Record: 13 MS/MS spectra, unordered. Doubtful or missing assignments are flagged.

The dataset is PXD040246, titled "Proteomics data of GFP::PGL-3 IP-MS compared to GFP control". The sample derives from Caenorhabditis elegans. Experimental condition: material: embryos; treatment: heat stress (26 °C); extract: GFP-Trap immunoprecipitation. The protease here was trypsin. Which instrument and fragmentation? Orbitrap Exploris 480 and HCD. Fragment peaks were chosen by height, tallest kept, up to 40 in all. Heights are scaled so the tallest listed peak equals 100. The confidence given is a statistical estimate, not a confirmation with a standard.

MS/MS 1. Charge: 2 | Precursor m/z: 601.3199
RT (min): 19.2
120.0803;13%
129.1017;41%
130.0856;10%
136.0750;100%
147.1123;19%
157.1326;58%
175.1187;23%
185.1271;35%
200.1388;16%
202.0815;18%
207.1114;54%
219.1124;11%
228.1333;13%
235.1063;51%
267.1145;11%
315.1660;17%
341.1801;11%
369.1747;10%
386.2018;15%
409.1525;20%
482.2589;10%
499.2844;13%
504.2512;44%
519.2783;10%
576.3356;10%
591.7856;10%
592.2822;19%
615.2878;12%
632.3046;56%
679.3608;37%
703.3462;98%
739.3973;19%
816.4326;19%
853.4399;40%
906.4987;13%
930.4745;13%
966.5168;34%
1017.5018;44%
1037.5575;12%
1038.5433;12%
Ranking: {"ALSNLAQGGTNR": 0.99}
Annotated peaks:
a2+: 157.1326
y1+: 175.1187
b2+: 185.1271
int(NL-CO): 200.1388
int(SN): 202.0815
int(NL): 228.1333
int(LSN): 315.1660
b4-NH3+: 369.1747
b4+: 386.2018
b5-NH3+: 482.2589
b5+: 499.2844
y5+: 504.2512
y6-NH3+: 615.2878
y6+: 632.3046
y7+: 703.3462
y8+: 816.4326
y9+: 930.4745
y10+: 1017.5018

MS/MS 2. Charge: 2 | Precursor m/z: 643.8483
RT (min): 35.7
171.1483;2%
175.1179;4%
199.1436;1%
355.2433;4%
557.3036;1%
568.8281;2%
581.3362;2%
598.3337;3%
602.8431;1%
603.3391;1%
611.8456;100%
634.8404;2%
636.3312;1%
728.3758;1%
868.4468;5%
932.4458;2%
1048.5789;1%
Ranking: {"VVRPEM(ox)PSSLR": 0.90}
Annotated peaks:
a2+: 171.1483
y1+: 175.1179
b2+: 199.1436
b3+: 355.2433
b5+: 581.3362
p-CH4SO++: 611.8456
p-H2O++: 634.8404
b6+: 728.3758
y8-CH4SO+: 868.4468
y8+: 932.4458
b10-CH4SO+: 1048.5789

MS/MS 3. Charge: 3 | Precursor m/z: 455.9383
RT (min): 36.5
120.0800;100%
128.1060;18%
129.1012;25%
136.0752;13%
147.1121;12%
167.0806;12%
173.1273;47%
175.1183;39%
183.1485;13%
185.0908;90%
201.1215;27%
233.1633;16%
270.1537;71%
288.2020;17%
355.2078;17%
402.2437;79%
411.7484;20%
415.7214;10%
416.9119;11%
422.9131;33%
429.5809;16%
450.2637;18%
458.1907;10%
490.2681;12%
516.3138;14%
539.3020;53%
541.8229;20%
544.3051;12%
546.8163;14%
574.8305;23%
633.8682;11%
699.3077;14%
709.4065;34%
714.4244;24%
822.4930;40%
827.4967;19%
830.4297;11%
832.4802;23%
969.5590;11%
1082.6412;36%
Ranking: {"VTMLVLGLHNIR": 0.75, "none of these": 0.25}
Annotated peaks:
a2+: 173.1273
y1+: 175.1183
b2+: 201.1215
y4++: 270.1537
y2+: 288.2020
y6++: 355.2078
y3+: 402.2437
y7++: 411.7484
y11+++: 422.9131
p-NH3+++: 450.2637
y4+: 539.3020
y10-NH3++: 574.8305
y11++: 633.8682
y6+: 709.4065
b7+: 714.4244
y7+: 822.4930
b8+: 827.4967

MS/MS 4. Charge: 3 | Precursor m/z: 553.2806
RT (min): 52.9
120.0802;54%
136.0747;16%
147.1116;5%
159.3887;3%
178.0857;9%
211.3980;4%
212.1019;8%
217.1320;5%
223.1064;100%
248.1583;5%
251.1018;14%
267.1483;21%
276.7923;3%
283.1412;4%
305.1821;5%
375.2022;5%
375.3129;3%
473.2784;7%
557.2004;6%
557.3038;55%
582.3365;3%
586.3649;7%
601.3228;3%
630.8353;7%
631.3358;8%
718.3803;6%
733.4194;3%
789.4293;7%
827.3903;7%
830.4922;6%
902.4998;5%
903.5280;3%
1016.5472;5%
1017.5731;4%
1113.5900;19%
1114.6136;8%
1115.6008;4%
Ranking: {"SYFFPNLAH(cam)YITK": 0.40, "none of these": 0.60}
Annotated peaks:
imm F: 120.0802
imm Y: 136.0747
y1+: 147.1116
int(PN): 212.1019
a2+: 223.1064
y2+: 248.1583
b2+: 251.1018
y9++: 557.3038
y10++: 630.8353
y10++ M+1: 631.3358
y5+: 718.3803
y6+: 789.4293
y7+: 902.4998
y8+: 1016.5472
y9+: 1113.5900

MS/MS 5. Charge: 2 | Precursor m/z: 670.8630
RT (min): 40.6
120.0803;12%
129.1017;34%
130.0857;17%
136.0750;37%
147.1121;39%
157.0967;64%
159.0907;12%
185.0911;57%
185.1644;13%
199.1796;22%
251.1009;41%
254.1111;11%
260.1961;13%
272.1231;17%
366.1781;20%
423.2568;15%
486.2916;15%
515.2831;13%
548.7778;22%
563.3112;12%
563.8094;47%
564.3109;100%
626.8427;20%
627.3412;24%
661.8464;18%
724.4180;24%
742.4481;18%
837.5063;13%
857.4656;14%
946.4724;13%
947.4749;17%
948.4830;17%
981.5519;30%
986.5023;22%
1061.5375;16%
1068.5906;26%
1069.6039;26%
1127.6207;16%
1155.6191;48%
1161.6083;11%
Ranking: {"SPSSGSLSLTYLK selected as M+1": 0.99}
Annotated peaks:
y1-H2O+: 129.1017
y1-NH3+: 130.0857
imm Y: 136.0750
y1+: 147.1121
a2+: 157.0967
b2+: 185.0911
b3-H2O+: 254.1111
y2+: 260.1961
b3+: 272.1231
y3+: 423.2568
y12++: 626.8427
y12++ M+1: 627.3412
p-NH3++: 661.8464
y6+: 724.4180
y7+: 837.5063
y9+: 981.5519
y10+: 1068.5906
y11+: 1155.6191

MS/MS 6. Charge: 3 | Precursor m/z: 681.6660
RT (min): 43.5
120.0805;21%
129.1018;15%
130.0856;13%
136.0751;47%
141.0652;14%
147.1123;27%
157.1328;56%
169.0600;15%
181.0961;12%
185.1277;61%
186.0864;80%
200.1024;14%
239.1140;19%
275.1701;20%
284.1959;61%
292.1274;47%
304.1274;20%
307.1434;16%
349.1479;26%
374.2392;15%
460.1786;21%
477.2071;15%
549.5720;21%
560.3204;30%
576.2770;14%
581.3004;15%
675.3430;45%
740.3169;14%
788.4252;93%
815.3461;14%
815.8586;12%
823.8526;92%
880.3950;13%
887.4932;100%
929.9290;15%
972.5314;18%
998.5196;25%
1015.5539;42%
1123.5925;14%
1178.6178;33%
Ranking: {"AIVLPAASSNDAQFVTEC(cam)K plus a sodium ion in place of a proton (+21.982 Da), site not determined": 0.40, "none of these": 0.60}
Annotated peaks:
imm F: 120.0805
y1-H2O+: 129.1018
y1-NH3+: 130.0856
y1+: 147.1123
a2+: 157.1328
b2+: 185.1277
b3+: 284.1959
y2+: 307.1434
y15-NH3++: 815.3461
y15++: 823.8526
y16++: 880.3950
y17++: 929.9290

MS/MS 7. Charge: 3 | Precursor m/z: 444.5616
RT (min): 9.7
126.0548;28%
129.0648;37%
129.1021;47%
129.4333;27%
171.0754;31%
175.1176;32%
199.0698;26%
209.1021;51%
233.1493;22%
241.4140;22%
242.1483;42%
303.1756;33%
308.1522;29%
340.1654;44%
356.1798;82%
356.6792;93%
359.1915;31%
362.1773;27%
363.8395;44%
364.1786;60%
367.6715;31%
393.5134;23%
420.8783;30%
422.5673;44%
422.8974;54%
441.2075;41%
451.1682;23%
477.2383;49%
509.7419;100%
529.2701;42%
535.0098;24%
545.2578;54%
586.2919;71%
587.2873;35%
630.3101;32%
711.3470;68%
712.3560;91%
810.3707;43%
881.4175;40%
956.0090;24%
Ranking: {"AGLAHASHGPEQR selected as M+1": 0.99}
Annotated peaks:
b2+: 129.0648
y1+: 175.1176
b3+: 242.1483
y2+: 303.1756
y6++: 362.1773
y10+++: 363.8395
b8-H2O++: 364.1786
y8++: 441.2075
y9++: 509.7419
y4+: 529.2701
y10++: 545.2578
y5+: 586.2919
y12++: 630.3101
y7+: 810.3707
y8+: 881.4175

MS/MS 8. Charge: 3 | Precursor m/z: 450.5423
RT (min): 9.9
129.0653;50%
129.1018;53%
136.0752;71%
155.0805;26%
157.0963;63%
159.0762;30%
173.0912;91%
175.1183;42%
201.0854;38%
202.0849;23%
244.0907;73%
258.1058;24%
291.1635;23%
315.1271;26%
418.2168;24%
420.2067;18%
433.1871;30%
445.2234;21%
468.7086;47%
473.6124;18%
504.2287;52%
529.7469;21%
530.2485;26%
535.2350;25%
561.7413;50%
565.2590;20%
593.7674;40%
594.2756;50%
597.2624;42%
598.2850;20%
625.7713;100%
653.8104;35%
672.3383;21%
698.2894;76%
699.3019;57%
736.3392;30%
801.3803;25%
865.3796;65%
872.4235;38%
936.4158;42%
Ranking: {"VGADAAEND(cam)M(ox)KR": 0.60, "VGADAAENDM(ox)K(cam)R": 0.10, "none of these": 0.30}
Localization is not certain.
Annotated peaks (best match):
a2+: 129.1018
b2+: 157.0963
y1+: 175.1183
int(GAD): 244.0907
int(ADA): 258.1058
int(AEN): 315.1271
y6++: 433.1871
y7++: 468.7086
y8++: 504.2287
y9-CH4SO++: 529.7469
y9-CH4SO++ M+1: 530.2485
y9++: 561.7413
y10-CH4SO++: 565.2590
y10++: 597.2624
y11++: 625.7713
y5-CH4SO+: 672.3383
y5+: 736.3392
y6-CH4SO+: 801.3803
y6+: 865.3796
y7+: 936.4158

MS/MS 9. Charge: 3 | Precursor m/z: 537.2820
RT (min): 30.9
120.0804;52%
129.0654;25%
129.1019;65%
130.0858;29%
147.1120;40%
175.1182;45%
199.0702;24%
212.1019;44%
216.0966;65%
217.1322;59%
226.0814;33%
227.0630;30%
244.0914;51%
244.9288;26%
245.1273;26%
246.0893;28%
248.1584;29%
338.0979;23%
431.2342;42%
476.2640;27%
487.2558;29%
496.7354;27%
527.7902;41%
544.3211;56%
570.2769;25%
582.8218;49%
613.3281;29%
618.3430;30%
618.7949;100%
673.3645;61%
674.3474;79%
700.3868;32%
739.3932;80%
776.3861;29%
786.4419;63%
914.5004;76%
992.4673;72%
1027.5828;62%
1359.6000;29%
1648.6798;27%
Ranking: {"MNQAHIQLELQQR selected as M+1": 0.99}
Annotated peaks:
y1+: 175.1182
b2+: 246.0893
y3+: 431.2342
y4+: 544.3211
y9++: 582.8218
y10++: 618.3430
y5+: 673.3645
y12++: 739.3932
y6+: 786.4419
y7+: 914.5004
y8+: 1027.5828

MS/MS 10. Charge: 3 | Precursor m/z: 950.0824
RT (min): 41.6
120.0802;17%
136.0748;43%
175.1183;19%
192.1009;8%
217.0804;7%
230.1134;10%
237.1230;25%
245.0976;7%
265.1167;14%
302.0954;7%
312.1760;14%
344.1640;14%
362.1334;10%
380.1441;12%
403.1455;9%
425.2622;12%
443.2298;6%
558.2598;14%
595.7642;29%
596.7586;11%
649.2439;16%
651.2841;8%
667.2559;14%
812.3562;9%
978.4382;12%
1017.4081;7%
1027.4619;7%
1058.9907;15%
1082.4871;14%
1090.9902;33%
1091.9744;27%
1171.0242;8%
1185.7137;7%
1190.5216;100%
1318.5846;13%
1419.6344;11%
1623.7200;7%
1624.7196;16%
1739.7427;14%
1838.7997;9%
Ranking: {"YTDEGTPM(ox)VVDGFTQPDC(cam)ETYLHR selected as M+1": 0.80, "YTDEGTP(ox)MVVDGFTQPDC(cam)ETYLHR selected as M+1": 0.05}
Localization is not certain.
Annotated peaks (best match):
imm F: 120.0802
imm Y: 136.0748
y1+: 175.1183
int(TD): 217.0804
int(TQ): 230.1134
a2+: 237.1230
b2+: 265.1167
int(DEG): 302.0954
y2+: 312.1760
int(PM(ox)V): 344.1640
b3-H2O+: 362.1334
b3+: 380.1441
int(TDEG): 403.1455
y3+: 425.2622
int(PM(ox)VV): 443.2298
int(PM(ox)VVD): 558.2598
y9++: 595.7642
b6-H2O+: 649.2439
y10-NH3++: 651.2841
b6+: 667.2559
y13++: 812.3562
y7+: 978.4382
y18-CH4SO++: 1058.9907
y18-NH3++: 1082.4871
y18++: 1090.9902
y9+: 1190.5216
y10+: 1318.5846
y11+: 1419.6344
y13+: 1623.7200
y13+ M+1: 1624.7196

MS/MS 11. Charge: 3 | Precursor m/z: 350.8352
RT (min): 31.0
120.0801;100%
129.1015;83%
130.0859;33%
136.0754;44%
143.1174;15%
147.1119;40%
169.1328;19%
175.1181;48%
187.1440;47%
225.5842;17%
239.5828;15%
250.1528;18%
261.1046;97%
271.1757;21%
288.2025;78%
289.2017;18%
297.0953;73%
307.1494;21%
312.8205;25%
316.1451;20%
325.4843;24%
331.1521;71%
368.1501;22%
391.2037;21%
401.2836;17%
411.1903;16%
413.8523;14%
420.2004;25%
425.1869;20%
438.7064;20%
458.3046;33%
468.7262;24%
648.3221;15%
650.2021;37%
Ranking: {"NPVEDGILR + a calcium ion in place of two protons (+37.947 Da) (site open)": 0.90}
Annotated peaks:
y1+: 175.1181
y2-NH3+: 271.1757
y2+: 288.2025
y8+++: 312.8205
y3+: 401.2836
y7-H2O++: 411.1903
y7++: 420.2004
y4+: 458.3046
y8++: 468.7262
b6+: 650.2021

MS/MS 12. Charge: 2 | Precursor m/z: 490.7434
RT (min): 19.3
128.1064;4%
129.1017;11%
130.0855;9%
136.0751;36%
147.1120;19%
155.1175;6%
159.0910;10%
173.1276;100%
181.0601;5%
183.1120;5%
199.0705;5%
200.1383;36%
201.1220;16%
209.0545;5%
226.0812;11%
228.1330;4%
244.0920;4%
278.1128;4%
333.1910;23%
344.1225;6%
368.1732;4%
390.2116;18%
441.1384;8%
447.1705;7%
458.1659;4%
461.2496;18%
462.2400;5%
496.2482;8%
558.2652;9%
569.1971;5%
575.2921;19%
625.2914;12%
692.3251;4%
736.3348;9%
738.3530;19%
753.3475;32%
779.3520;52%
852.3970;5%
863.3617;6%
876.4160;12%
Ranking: {"TVSTEEWK selected as M+1": 0.99}
Annotated peaks:
y1-H2O+: 129.1017
y1-NH3+: 130.0855
y1+: 147.1120
imm W: 159.0910
a2+: 173.1276
b2-H2O+: 183.1120
b2+: 201.1220
y2+: 333.1910
int(STEE): 447.1705
y3+: 462.2400
y5+: 692.3251
y6+: 779.3520

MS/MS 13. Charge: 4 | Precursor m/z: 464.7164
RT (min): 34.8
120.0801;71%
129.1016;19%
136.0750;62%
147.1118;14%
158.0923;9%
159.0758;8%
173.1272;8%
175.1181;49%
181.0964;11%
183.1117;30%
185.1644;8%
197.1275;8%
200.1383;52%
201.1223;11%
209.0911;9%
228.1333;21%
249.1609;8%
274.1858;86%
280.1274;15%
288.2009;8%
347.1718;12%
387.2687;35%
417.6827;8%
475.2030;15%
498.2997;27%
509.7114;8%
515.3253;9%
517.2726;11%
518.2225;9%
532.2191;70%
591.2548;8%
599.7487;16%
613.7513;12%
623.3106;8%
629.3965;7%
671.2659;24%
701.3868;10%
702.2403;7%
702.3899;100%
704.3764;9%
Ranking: {"(pyro)-EPFFHGHDNYDQLVR": 0.70, "none of these": 0.30}
Annotated peaks:
imm F: 120.0801
imm Y: 136.0750
y1-NH3+: 158.0923
y1+: 175.1181
a2+: 181.0964
b2+: 209.0911
y2+: 274.1858
y3+: 387.2687
b7++: 417.6827
b8++: 475.2030
y4-NH3+: 498.2997
y4+: 515.3253
b9++: 532.2191
b10++: 613.7513
b11++: 671.2659